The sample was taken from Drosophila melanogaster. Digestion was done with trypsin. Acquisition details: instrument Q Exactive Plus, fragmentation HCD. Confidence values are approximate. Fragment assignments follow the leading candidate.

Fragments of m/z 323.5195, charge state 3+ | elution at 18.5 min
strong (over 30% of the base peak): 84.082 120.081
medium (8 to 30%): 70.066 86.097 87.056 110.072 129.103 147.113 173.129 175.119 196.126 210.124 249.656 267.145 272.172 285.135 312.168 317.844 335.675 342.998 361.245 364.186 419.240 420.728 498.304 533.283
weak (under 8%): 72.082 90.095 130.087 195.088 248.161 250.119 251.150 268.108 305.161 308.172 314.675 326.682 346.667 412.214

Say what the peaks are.
175.12,y1
272.17,y2
419.24,y3
210.12,y3²⁺
533.28,y4
267.15,y4²⁺
335.68,y5²⁺
364.19,y6²⁺
420.73,y7²⁺
412.21,y7-NH3²⁺
317.84,parent-NH3³⁺
195.09,int. GH
308.17,int. LGH
70.07,immonium P
84.08,immonium K-NH3
86.10,immonium L/I
87.06,immonium N
110.07,immonium H
120.08,immonium F

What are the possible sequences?
KLGHNFPR [confident, 99%]

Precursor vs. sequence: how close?
Theory gives m/z 323.5190; the error is then +1.5 ppm.

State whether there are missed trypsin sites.
1 (after K1).

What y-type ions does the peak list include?
y1, y2, y3, y4, y5, y6 and y7.

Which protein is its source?
cyclin-dependent kinase (Eip63E, M9PE01), residues 448 to 455 (shared; other genes: 2).